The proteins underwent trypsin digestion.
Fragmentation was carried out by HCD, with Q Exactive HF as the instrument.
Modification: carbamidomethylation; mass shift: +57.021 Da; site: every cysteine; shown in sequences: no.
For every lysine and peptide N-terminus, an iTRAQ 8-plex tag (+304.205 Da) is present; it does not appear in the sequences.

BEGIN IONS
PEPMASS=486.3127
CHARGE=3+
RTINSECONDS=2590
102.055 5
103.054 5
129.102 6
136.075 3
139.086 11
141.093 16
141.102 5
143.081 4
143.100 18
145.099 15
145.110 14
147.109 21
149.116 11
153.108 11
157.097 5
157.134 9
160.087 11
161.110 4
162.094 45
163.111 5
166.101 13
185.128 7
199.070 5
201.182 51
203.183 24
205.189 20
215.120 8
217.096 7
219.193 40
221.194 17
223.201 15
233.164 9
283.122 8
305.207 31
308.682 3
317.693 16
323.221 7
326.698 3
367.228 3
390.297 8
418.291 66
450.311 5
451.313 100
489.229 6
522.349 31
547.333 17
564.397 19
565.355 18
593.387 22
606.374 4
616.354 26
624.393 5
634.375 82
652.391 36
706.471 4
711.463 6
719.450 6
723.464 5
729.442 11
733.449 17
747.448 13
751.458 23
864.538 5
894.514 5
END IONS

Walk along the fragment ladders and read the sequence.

The precursor is at m/z 486.3127, its charge is 3+, and its neutral mass is 1455.916 Da.

Beginning at water plus a proton (19.018), read the y ions from the C-terminus:
y1 451.313: +432.295 = K(+304.21)
y2 522.349: +71.036 = A
y3 593.387: +71.038 = A
y4 706.471: +113.084 = L/I
Intact peptide (MH+) less the final y ion: 750.45 = a gap, left open

b ladder as read from the N-terminus, with a proton (1.007) as the base:
b1 418.291: +417.284 = L/I with the terminal +304.21
b2 565.355: +147.064 = F
b3 652.391: +87.036 = S
b4 751.458: +99.067 = V
b5 864.538: +113.080 = L/I
Going from the last b ion to the whole peptide (MH+ minus water): 574.37 = a gap, left open

The matching sequence is IFSVLAAK, which has a calculated mass of 1455.927 Da. The mass differences alone cannot distinguish L from I.

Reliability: high
Assigned peaks: 305.21 tag ion | 390.30 a1 | 418.29 b1 | 451.31 y1 | 522.35 y2 | 565.36 b2 | 593.39 y3 | 624.39 a3 | 634.38 b3-H2O | 652.39 b3 | 706.47 y4 | 723.46 a4 | 733.45 b4-H2O | 751.46 b4 | 864.54 b5